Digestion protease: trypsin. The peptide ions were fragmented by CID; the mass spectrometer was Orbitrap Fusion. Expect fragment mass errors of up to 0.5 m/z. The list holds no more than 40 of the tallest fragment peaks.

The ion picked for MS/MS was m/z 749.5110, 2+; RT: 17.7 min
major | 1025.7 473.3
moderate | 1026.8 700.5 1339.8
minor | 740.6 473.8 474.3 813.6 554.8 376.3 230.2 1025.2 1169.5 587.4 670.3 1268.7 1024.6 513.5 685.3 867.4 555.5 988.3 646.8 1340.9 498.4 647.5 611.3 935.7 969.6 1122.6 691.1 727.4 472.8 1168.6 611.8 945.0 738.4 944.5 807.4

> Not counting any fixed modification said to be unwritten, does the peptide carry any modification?
Yes, report a TMT 6/10/11-plex tag on the N-terminus, a TMT 6/10/11-plex tag on K1 and a TMT 6/10/11-plex tag on K7.

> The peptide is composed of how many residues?
It contains 7 residues.

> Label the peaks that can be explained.
* 376.3 = y1 +K(tmt)
* 473.3 = y2 +P
* 685.3 = y4 +PD
* 587.4 = b1 +(tmt)-K(tmt)
* 700.5 = b2 +I
* 813.6 = b3 +L
* 1025.7 = b5 +PD
* 513.5 = b5^2
* 1122.6 = b6 +P
* 740.6 = parent-H2O^2
* 1026.8 = b5 M+1

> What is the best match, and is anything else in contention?
(tmt)-K(tmt)ILPDPK(tmt) (confidence 95%)

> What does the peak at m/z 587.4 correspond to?
m/z 587.4: b1, the first residue (K), charge 1+.

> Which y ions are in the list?
y1, y2 and y4.

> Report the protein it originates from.
Small ribosomal subunit protein uS7 (rpsG, P66607), residues 11 to 17.